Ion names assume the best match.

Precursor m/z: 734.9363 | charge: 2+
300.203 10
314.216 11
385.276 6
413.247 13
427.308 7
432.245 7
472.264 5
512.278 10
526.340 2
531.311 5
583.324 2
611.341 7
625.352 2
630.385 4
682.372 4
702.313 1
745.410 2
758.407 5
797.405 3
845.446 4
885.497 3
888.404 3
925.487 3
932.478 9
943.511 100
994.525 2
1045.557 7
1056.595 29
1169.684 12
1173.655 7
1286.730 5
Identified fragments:
432.245  y4
531.311  y5
630.385  y6
745.410  y7
943.511  y9
472.264  y9^2
1056.595  y10
1169.684  y11
925.487  y9-18
611.341  int. PTDVVV
First choice: VSLLLPTDVVVADK, probability 99%
Calculated mass: 1467.8548 Da | Matched intensity: 60% | Backbone bonds with an ion: 7 of 13 | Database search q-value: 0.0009 | Termini: one end was not made by the enzyme

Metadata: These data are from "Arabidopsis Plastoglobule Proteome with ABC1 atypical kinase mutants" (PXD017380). The sample comes from Arabidopsis thaliana. Recorded for this sample: strain: Col-0; time: 2.5 weeks growth; medium: soil, 16 hour photoperiod. Digestion protease: trypsin. Note that the instrument was Q Exactive.